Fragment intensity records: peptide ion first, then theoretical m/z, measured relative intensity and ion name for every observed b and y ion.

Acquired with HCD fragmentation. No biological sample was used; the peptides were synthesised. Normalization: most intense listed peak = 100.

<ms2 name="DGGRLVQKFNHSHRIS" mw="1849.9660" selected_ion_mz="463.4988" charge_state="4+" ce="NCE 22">
<Mz>106.050 256.651 299.669 300.167 363.698 418.223 418.555 447.234 499.262 512.294 560.313 563.299 579.320 598.331 599.326 626.831 627.329 726.389</Mz>
<h>11.1 22.2 11.1 88.9 22.2 55.6 44.4 77.8 100.0 66.7 55.6 88.9 55.6 33.3 44.4 66.7 100.0 22.2</h>
<label>"y(1)" "y(4)²⁺" "b(6)²⁺" "y(5)²⁺" "b(7)²⁺" "b(11)³⁺" "y(10)³⁺" "b(12)³⁺" "b(5)" "y(4)" "y(14)³⁺" "y(9)²⁺" "y(15)³⁺" "b(6)" "y(5)" "b(11)²⁺" "y(10)²⁺" "b(7)"</label>
</ms2>

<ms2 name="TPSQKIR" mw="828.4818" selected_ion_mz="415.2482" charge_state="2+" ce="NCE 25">
<Mz>175.119 199.108 288.203 316.198 364.724 416.298 544.357 631.389 655.377 728.441</Mz>
<h>12.0 13.0 6.0 31.0 100.0 11.0 14.0 46.0 2.0 9.0</h>
<label>"y(1)" "b(2)" "y(2)" "y(5)²⁺" "y(6)²⁺" "y(3)" "y(4)" "y(5)" "b(6)" "y(6)"</label>
</ms2>

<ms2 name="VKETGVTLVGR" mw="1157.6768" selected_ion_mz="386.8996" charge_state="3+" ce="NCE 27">
<Mz>166.108 175.119 222.650 228.171 232.140 258.145 273.174 331.209 357.213 358.203 444.293 458.261 515.282 530.311 545.341 614.351 715.398 828.483</Mz>
<h>2.0 9.0 5.0 3.0 30.0 4.0 4.0 100.0 3.0 3.0 50.0 2.0 18.0 3.0 44.0 17.0 10.0 3.0</h>
<label>"y(3)²⁺" "y(1)" "y(4)²⁺" "b(2)" "y(2)" "b(5)²⁺" "y(5)²⁺" "y(3)" "b(3)" "b(7)²⁺" "y(4)" "b(4)" "b(5)" "y(10)²⁺" "y(5)" "b(6)" "b(7)" "b(8)"</label>
</ms2>

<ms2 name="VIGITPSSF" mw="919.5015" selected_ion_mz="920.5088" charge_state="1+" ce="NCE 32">
<Mz>166.086 213.160 253.118 270.181 340.150 383.265 437.203 484.313 538.251</Mz>
<h>6.0 11.0 13.0 28.0 10.0 7.0 100.0 15.0 36.0</h>
<label>"y(1)" "b(2)" "y(2)" "b(3)" "y(3)" "b(4)" "y(4)" "b(5)" "y(5)"</label>
</ms2>

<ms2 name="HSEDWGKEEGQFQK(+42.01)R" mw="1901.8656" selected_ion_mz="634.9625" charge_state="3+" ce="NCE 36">
<Mz>175.119 225.098 345.224 354.141 469.168 473.283 485.207 549.728 596.309 620.352 624.820 642.268 655.247 712.269 717.860 748.410 805.432 840.363 883.411 934.474 1063.517 1191.612 1248.633</Mz>
<h>33.0 50.0 18.0 4.0 35.0 33.0 11.0 3.0 13.0 64.0 12.0 3.0 15.0 40.0 14.0 18.0 100.0 9.0 20.0 84.0 86.0 12.0 18.0</h>
<label>"y(1)" "b(2)" "y(2)" "b(3)" "b(4)" "y(3)" "b(8)²⁺" "b(9)²⁺" "y(9)²⁺" "y(4)" "y(10)²⁺" "b(11)²⁺" "b(5)" "b(6)" "y(11)²⁺" "y(5)" "y(6)" "b(7)" "y(14)²⁺" "y(7)" "y(8)" "y(9)" "y(10)"</label>
</ms2>

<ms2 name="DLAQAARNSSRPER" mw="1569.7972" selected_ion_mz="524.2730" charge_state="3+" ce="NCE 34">
<Mz>175.119 229.118 300.155 322.677 366.193 401.214 423.215 428.214 499.251 536.784 572.302 585.802 634.329 636.332 671.850 698.850</Mz>
<h>100.0 61.2 12.2 4.1 4.1 18.4 6.1 4.1 4.1 6.1 16.3 14.3 6.1 20.4 36.7 63.3</h>
<label>"y(1)" "b(2)" "b(3)" "y(5)²⁺" "y(6)²⁺" "y(3)" "y(7)²⁺" "b(4)" "b(5)" "y(9)²⁺" "y(10)²⁺" "b(11)²⁺" "b(12)²⁺" "y(11)²⁺" "y(12)²⁺" "b(13)²⁺"</label>
</ms2>

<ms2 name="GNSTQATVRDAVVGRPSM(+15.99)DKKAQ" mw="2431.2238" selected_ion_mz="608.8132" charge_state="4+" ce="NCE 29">
<Mz>147.076 172.072 218.114 259.104 346.208 360.151 460.729 474.303 515.749 537.285 538.779 558.630 566.296 567.290 591.653 600.802 616.824 625.335 649.014 666.359 691.701 725.383 754.394 759.391 920.451</Mz>
<h>62.0 40.0 8.0 14.0 6.0 4.0 6.0 6.0 8.0 4.0 16.0 10.0 4.0 12.0 12.0 12.0 22.0 34.0 78.0 12.0 90.0 80.0 100.0 6.0 6.0</h>
<label>"y(1)" "b(2)" "y(2)" "b(3)" "y(3)" "b(4)" "y(8)²⁺" "y(4)" "b(10)²⁺" "b(16)³⁺" "y(9)²⁺" "y(15)³⁺" "b(17)³⁺" "y(10)²⁺" "y(16)³⁺" "b(12)²⁺" "y(11)²⁺" "y(17)³⁺" "y(18)³⁺" "y(12)²⁺" "y(19)³⁺" "y(20)³⁺" "y(21)³⁺" "y(14)²⁺" "y(8)"</label>
</ms2>